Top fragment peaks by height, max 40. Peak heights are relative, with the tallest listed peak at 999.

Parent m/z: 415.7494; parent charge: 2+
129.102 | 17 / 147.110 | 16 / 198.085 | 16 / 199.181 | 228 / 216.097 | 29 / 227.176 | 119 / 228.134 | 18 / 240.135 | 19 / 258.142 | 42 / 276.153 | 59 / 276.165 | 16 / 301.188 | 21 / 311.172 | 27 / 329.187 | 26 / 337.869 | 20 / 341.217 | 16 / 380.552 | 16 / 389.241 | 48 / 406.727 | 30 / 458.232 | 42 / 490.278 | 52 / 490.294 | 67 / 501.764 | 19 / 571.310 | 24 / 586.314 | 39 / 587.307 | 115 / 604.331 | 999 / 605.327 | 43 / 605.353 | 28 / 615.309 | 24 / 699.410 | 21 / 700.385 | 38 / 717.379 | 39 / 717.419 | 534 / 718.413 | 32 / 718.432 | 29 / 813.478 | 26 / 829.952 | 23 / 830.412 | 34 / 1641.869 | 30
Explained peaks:
604.33  y5+
717.42  y6+
199.18  a2+
227.18  b2+
587.31  y5-NH3+
490.29  y4+
276.15  y2+
389.24  y3+
258.14  y2-H2O+
586.31  y5-H2O+
700.39  y6-NH3+
216.10  int NT
699.41  y6-H2O+
228.13  int LN
129.10  y1-H2O+
147.11  y1+
341.22  b3+
Peptide: LLNTLEK - almost certain
Modifications: none | Formula: C37H67N9O12 | Calculated mass: 829.4909 Da | Intensity explained: 79% | Bond coverage: 6 of 6 | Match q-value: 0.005 | Protein: Glutathione S-transferase D5 (GstD5, Q9VG95) | Protein positions: 30-36 | Measured neutral mass: 829.484 Da | Order taken from the database: none

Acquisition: For digestion, trypsin was used. MS/MS acquired on Q Exactive HF.